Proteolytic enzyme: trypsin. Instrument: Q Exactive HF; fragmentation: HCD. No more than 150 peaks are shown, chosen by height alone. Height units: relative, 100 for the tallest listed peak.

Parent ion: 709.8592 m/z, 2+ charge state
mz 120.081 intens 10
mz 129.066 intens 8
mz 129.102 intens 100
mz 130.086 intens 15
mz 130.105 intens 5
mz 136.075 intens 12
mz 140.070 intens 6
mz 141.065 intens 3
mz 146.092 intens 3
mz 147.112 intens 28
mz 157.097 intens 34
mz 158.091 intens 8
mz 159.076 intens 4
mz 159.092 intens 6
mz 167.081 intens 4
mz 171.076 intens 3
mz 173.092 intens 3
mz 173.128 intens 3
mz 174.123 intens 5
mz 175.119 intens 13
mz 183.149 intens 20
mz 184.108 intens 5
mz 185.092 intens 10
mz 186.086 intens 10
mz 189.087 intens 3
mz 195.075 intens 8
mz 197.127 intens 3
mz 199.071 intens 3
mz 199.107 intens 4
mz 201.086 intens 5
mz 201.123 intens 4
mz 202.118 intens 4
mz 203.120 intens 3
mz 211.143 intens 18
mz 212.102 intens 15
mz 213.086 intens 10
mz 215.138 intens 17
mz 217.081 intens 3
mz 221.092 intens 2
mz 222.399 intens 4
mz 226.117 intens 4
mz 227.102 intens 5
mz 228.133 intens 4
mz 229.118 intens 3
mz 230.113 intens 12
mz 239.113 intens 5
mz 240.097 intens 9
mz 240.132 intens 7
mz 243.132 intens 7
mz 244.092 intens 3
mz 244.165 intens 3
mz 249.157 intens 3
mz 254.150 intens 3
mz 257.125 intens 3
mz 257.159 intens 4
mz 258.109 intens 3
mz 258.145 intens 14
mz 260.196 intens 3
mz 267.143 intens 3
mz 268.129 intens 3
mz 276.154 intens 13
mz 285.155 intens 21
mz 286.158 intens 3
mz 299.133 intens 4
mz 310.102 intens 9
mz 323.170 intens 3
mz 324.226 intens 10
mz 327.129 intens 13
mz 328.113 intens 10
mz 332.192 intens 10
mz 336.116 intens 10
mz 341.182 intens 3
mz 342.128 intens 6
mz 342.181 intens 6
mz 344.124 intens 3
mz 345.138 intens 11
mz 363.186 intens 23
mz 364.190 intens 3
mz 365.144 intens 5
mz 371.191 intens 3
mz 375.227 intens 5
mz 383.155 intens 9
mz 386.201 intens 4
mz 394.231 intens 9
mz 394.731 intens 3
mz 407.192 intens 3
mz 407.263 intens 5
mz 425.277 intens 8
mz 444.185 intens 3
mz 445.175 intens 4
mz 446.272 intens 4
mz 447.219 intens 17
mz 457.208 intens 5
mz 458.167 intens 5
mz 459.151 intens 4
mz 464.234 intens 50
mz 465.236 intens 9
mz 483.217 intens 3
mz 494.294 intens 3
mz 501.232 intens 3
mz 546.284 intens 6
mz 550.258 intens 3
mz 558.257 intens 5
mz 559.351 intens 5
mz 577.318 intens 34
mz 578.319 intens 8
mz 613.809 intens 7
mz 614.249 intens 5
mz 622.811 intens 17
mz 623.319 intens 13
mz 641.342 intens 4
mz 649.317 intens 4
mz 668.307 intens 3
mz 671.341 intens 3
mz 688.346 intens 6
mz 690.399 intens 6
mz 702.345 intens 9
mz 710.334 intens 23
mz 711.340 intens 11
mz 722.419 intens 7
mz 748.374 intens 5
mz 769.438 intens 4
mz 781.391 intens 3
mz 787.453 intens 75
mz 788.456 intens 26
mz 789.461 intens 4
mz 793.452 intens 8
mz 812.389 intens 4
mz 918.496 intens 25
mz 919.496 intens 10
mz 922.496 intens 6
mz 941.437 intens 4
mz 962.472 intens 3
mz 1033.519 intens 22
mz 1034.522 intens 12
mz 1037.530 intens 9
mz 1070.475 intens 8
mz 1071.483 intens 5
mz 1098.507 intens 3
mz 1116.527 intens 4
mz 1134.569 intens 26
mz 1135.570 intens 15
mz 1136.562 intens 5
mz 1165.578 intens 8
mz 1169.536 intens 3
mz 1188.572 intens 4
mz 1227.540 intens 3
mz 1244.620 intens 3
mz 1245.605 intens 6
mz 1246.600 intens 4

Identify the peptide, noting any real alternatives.
GVQTDMPIITSEK (secure)

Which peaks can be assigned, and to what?
129.10,a_2
130.09,y_1-NH3
130.11,a_2 isotope
147.11,y_1
157.10,b_2
171.08,int(TS-H2O)
183.15,int(PI-CO)
189.09,int(TS)
197.13,int(IT-H2O)
199.07,int(TD-H2O)
202.12,int(QT-CO)
211.14,int(PI)
212.10,int(QT-H2O)
215.14,int(IT)
217.08,int(TD)
228.13,int(VQ)
230.11,int(QT)
257.16,a_3
258.15,y_2-H2O
267.14,b_3-H2O
268.13,b_3-NH3
276.15,y_2
285.16,b_3
286.16,b_3 isotope
324.23,int(PII)
327.13,int(QTD-H2O)
342.18,int(MPI)
344.12,int(DMP)
345.14,int(QTD)
363.19,y_3
364.19,y_3 isotope
386.20,b_4
394.23,y_7²⁺
394.73,y_7²⁺ isotope
425.28,int(PIIT)
445.18,int(TDMP)
457.21,int(DMPI)
464.23,y_4
465.24,y_4 isotope
483.22,b_5-H2O
501.23,b_5
577.32,y_5
578.32,y_5 isotope
622.81,y_11-H2O²⁺
690.40,y_6
769.44,y_7-H2O
787.45,y_7
788.46,y_7 isotope
789.46,y_7 2nd isotope
918.50,y_8
919.50,y_8 isotope
1033.52,y_9
1034.52,y_9 isotope
1134.57,y_10
1135.57,y_10 isotope
1244.62,y_11-H2O
1245.61,y_11-NH3
1246.60,y_11-NH3 isotope

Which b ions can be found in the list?
b2, b3, b4 and b5.